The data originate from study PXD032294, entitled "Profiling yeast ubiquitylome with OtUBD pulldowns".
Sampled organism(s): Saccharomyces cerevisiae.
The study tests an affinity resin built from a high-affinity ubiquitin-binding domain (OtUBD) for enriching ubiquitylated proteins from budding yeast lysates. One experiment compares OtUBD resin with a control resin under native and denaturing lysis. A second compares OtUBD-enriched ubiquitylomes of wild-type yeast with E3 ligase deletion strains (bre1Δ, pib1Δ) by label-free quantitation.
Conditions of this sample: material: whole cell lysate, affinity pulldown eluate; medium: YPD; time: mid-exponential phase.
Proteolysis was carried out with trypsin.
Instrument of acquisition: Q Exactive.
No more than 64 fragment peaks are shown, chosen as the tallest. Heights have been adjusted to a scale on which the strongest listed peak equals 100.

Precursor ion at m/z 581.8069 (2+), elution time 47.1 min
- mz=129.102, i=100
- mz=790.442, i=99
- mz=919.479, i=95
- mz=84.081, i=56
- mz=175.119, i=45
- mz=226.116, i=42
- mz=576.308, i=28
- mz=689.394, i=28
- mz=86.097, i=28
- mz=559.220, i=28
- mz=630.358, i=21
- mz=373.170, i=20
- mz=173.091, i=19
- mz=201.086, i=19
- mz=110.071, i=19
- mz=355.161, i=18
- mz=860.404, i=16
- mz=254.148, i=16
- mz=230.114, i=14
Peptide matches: {"DKETLSLNSR": 0.99}
PTMs: none; Calculated monoisotopic mass: 1161.5990 Da; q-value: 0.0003; Source protein: Protein CASP (COY1, P34237); Location: 34-43; Organism: Saccharomyces cerevisiae; Order taken from the database: D1-K2, S6-S9
Assigned peaks: 84.08 is immonium K-17; 86.10 is immonium L/I; 175.12 is y1; 226.12 is b2-18; 355.16 is b3-18; 373.17 is b3; 576.31 is y5; 689.39 is y6; 790.44 is y7; 919.48 is y8